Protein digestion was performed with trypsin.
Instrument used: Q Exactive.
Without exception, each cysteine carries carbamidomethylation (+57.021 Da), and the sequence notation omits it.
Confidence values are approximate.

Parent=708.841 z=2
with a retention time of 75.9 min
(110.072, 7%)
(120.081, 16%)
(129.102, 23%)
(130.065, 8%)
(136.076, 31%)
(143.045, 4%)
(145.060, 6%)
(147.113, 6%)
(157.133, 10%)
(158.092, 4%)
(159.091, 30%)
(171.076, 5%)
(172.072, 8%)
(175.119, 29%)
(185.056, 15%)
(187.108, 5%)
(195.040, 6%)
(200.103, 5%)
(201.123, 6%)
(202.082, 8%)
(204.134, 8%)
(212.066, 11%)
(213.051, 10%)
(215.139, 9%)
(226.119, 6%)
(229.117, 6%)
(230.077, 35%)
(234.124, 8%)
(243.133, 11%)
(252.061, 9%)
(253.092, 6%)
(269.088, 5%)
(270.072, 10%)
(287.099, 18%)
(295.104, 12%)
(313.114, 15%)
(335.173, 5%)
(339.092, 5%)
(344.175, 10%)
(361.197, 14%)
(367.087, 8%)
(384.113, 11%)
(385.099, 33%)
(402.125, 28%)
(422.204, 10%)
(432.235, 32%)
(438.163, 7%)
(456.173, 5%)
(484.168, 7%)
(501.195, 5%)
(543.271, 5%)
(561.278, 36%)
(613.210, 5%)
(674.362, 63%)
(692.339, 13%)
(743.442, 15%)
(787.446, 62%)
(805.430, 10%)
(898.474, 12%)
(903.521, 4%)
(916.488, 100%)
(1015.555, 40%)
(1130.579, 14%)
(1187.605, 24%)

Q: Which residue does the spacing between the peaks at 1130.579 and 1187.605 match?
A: The spacing comes out at 57.026. That corresponds to glycine (G), residue mass 57.021.

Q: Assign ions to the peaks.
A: 175.119 [y1] | 361.197 [y2] | 432.235 [y3] | 561.278 [y4] | 674.362 [y5] | 787.446 [y6] | 916.488 [y7] | 1015.555 [y8] | 1130.579 [y9] | 1187.605 [y10] | 230.077 [b2] | 287.099 [b3] | 402.125 [b4] | 501.195 [b5] | 158.092 [y1-NH3] | 344.175 [y2-NH3] | 543.271 [y4-H2O] | 898.474 [y7-H2O] | 212.066 [b2-H2O] | 213.051 [b2-NH3] | 269.088 [b3-H2O] | 270.072 [b3-NH3] | 384.113 [b4-H2O] | 385.099 [b4-NH3] | 484.168 [b5-NH3] | 613.210 [b6-NH3] | 202.082 [a2] | 172.072 [int. NG] | 201.123 [int. VE-CO] | 215.139 [int. EI-CO] | 229.117 [int. VE] | 243.133 [int. EI] | 159.091 [imm(W)]

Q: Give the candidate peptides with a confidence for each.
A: DNGDVEIIEAWR, 99%

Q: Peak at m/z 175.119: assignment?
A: m/z 175.119 is identified as y1, representing the last residue (R), charge 1+.

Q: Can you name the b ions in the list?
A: b2, b3, b4 and b5.